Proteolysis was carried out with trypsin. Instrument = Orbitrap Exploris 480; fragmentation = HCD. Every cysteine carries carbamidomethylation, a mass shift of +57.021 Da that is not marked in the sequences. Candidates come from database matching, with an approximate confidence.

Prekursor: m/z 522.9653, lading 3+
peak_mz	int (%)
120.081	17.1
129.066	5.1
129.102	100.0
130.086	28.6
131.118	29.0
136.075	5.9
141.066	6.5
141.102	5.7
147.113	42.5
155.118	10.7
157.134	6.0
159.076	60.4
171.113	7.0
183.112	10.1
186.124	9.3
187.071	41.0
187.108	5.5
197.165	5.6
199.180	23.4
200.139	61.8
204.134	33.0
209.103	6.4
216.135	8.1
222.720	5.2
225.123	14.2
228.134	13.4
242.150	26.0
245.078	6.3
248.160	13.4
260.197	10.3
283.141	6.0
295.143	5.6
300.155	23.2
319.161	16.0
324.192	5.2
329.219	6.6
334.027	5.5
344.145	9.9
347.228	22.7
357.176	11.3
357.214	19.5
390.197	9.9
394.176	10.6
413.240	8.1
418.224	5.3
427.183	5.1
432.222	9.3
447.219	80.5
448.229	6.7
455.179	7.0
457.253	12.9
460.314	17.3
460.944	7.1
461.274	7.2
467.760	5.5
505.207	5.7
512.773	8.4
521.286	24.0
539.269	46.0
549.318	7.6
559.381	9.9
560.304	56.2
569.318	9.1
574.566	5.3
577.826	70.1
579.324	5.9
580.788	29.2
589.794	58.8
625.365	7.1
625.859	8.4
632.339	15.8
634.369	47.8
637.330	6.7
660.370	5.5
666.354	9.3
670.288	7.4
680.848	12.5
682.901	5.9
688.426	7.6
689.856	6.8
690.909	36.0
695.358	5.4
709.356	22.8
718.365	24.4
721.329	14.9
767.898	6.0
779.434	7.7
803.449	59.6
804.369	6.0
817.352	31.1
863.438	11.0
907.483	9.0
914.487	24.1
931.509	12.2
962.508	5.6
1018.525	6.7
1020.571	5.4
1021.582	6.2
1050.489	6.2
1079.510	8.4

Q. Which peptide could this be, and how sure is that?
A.
- DALILHRVCLQTK - near certain

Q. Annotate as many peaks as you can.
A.
y(1)-H2O 129.10
y(1)-NH3 130.09
y(1) 147.11
a(2) 159.08
b(2) 187.07
y(2) 248.16
b(3) 300.16
b(4) 413.24
y(11) 3+ 460.94
y(11) 3+ M+1 461.27
y(8)-NH3 2+ 512.77
y(8) 2+ 521.29
y(9)-NH3 2+ 569.32
y(9) 2+ 577.83
y(10)-H2O 2+ 625.37
y(10)-NH3 2+ 625.86
y(10) 2+ 634.37
b(11) 2+ 660.37
y(11) 2+ 690.91